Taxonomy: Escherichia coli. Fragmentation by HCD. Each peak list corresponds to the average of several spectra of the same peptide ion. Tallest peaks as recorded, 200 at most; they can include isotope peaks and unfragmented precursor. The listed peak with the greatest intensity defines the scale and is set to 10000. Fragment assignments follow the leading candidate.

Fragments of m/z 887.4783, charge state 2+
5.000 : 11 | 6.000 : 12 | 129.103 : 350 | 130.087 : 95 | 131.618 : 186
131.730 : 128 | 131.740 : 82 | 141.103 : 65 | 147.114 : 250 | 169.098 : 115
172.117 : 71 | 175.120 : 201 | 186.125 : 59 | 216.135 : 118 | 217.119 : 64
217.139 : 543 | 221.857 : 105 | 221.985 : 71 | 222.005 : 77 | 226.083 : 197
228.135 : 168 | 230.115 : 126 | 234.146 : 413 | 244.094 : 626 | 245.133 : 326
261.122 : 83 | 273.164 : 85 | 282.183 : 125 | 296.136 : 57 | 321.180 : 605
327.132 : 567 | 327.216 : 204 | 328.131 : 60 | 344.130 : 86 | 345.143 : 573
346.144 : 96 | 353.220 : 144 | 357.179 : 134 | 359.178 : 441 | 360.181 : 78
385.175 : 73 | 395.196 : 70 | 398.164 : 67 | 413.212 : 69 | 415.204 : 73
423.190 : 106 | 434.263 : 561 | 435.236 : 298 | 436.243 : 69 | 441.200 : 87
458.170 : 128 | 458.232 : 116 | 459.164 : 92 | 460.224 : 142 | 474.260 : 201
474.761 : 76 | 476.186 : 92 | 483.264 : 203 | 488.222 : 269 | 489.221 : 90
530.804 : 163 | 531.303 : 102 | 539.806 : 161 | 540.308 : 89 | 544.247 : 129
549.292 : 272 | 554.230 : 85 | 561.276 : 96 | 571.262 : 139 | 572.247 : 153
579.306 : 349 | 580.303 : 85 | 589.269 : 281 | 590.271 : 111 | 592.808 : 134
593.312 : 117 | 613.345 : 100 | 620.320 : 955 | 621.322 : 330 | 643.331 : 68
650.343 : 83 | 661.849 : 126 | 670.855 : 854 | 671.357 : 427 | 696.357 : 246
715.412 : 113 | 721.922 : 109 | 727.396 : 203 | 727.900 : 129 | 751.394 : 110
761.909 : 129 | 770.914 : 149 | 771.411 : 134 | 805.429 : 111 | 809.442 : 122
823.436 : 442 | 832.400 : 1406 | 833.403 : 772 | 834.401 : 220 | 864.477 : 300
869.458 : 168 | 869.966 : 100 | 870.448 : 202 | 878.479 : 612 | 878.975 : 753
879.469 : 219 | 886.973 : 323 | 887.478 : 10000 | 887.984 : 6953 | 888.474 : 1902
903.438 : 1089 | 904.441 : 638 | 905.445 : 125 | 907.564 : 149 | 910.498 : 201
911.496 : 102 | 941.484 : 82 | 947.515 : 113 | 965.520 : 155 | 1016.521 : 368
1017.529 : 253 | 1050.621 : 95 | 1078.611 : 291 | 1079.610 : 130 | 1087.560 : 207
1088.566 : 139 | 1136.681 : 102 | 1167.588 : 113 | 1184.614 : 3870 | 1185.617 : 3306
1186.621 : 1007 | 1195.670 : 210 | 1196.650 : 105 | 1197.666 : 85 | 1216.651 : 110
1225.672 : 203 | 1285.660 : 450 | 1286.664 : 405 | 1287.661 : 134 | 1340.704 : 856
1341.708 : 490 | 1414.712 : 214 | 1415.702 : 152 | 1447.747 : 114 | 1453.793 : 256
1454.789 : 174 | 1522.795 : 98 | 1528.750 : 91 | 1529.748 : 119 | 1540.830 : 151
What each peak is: 147.114 y1 | 234.146 y2 | 321.180 y3 | 434.263 y4 | 549.292 y5 | 696.357 y6 | 809.442 y7 | 910.498 y8 | 1195.670 y11 | 1447.747 y13 | 327.216 b3 | 579.306 b5 | 650.343 b6 | 751.394 b7 | 864.477 b8 | 965.520 b9 | 483.264 b9²⁺ | 1078.611 b10 | 539.806 b10²⁺ | 1225.672 b11 | 613.345 b11²⁺ | 1340.704 b12 | 670.855 b12²⁺ | 1453.793 b13 | 727.396 b13²⁺ | 1540.830 b14 | 770.914 b14²⁺ | 129.103 y1-H2O | 130.087 y1-NH3 | 216.135 y2-H2O | 217.119 y2-NH3 | 947.515 b9-H2O | 474.260 b9-H2O²⁺ | 530.804 b10-H2O²⁺ | 661.849 b12-H2O²⁺ | 1522.795 b14-H2O | 761.909 b14-H2O²⁺ | 805.429 b15-H2O²⁺ | 1050.621 a10 | 1197.666 a11 | 878.479 p-H2O²⁺ | 878.975 p-NH3²⁺ | 887.478 p²⁺ | 474.761 b9-H2O²⁺+i | 531.303 b10-H2O²⁺+i | 540.308 b10²⁺+i | 580.303 b5+i | 671.357 b12²⁺+i | 727.900 b13²⁺+i | 771.411 b14²⁺+i | 879.469 p-NH3²⁺+i | 887.984 p²⁺+i | 888.474 p²⁺+2i | 911.496 y8+i | 1079.610 b10+i | 1341.708 b12+i | 1454.789 b13+i
Shortlist: {"LGRHDATITLFDLSSK": "near certain"}
Mods: none; Formula: C78H128N22O25; Explained intensity: 54%; Organism: Escherichia coli